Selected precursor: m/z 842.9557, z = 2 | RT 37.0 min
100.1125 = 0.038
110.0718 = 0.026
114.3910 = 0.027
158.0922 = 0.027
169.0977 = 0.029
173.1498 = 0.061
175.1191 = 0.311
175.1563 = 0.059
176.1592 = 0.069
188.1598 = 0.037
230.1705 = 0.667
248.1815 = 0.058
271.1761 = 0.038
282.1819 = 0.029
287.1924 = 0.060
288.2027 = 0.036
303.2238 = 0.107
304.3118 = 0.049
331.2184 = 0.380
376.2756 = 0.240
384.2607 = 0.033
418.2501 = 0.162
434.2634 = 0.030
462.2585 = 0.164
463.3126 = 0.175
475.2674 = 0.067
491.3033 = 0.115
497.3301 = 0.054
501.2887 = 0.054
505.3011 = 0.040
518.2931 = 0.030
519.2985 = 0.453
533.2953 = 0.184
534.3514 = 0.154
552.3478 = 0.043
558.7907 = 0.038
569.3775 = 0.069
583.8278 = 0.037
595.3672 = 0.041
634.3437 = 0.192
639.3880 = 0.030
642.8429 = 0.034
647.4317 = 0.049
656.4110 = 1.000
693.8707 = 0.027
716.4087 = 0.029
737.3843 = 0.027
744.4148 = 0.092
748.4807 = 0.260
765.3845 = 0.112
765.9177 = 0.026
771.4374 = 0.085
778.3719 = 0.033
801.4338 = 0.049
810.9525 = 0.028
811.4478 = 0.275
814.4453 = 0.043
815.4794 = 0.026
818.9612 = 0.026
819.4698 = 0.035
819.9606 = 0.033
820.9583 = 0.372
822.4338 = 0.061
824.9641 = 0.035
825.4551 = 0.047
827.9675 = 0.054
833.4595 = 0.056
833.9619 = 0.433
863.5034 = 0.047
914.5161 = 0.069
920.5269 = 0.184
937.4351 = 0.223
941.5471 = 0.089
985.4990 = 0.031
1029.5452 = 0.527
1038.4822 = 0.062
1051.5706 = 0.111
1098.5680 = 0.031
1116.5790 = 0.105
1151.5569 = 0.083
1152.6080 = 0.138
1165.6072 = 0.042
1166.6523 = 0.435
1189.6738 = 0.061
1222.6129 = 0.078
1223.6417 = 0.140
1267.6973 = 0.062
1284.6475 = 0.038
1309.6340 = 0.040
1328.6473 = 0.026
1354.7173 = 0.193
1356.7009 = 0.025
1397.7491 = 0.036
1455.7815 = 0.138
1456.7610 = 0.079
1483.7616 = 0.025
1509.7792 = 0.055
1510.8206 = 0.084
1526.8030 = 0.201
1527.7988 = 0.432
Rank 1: (tmt)-TMATMGDTLASK(tmt)
ID confidence: 0.99
Modifications: a TMT 6/10/11-plex tag on the N-terminus and a TMT 6/10/11-plex tag on K12; Explained intensity: 33%; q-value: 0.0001; Measured neutral mass: 1683.897 Da
Fragment matches:
whole tag	230.1705
a1	303.2238
b1	331.2184
y1	376.2756
a2	434.2634
b2	462.2585
y2	463.3126
a3	505.3011
b3	533.2953
y3	534.3514
b4	634.3437
y4	647.4317
y5	748.4807
b5	765.3845
y6	863.5034
y7	920.5269
b7	937.4351
b8	1038.4822
y8	1051.5706
b9	1151.5569
y9	1152.6080
b10	1222.6129
y10	1223.6417
b11	1309.6340
Likely also present: (tmt)-TSTPQGLDSPALLR (2+, m/z 842.98): y1 175.1191, y2 288.2027, b2 418.2501, b3 519.2985, y5 569.3775, y6 656.4110, b5 744.4148, y7 771.4374, b6 801.4338, b7 914.5161, y9 941.5471, b8 1029.5452, b9 1116.5790, y11 1166.6523, y12 1267.6973, b12 1397.7491

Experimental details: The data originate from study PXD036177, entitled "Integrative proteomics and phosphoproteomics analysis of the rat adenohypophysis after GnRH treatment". Origin (species): Rattus norvegicus. Conditions of this sample: material: adenohypophysis; multiplexed conditions: negative control and GnRH (gonadorelin) treated. Peptides were generated by digestion with trypsin. Fragmentation: HCD; instrument: Q Exactive HF.